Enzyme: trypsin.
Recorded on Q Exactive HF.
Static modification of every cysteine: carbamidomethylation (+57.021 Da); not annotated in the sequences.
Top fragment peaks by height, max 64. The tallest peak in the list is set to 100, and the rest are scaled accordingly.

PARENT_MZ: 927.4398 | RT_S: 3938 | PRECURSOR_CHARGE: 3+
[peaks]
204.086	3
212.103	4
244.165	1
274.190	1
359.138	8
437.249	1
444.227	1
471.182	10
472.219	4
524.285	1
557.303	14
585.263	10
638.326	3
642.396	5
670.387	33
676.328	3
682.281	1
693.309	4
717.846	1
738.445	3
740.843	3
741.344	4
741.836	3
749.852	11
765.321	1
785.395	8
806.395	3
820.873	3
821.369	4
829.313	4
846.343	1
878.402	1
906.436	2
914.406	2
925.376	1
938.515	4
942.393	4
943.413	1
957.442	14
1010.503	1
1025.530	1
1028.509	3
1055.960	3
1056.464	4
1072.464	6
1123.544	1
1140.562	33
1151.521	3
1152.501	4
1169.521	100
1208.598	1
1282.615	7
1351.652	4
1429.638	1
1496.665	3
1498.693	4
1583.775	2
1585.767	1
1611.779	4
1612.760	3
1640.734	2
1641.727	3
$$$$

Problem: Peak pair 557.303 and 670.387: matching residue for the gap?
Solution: The residue matching the gap of 113.084 is leucine or isoleucine (L/I), residue mass 113.084.

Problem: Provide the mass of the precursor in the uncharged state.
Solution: 2779.298 Da, from (m/z − 1.00728) × 3.

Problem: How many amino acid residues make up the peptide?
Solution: Residues: 25.

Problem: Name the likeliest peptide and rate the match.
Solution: {"GRTLEIPGNSDPNM[Oxidation]IPDGDFNSYVR": "99%"}

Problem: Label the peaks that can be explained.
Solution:
212.103,PN internal
274.190,y2
359.138,PNM[Oxidation] internal
437.249,y3
471.182,PGNSD internal
472.219,PNM[Oxidation]I internal
524.285,y4
557.303,b5
585.263,y10^2
638.326,y5
642.396,a6
670.387,b6
676.328,b13^2
740.843,b14-H2O^2
741.344,b14-NH3^2
749.852,b14^2
785.395,y6
806.395,b15^2
820.873,y14^2
821.369,y14^2+i
938.515,b9
957.442,y8
1025.530,b10
1055.960,y19^2
1056.464,y19^2+i
1072.464,y9
1123.544,b11-NH3
1140.562,b11
1151.521,y10-H2O
1152.501,y10-NH3
1169.521,y10
1282.615,y11
1351.652,b13
1429.638,y12
1498.693,b14
1583.775,a15
1611.779,b15
1640.734,y14
1641.727,y14+i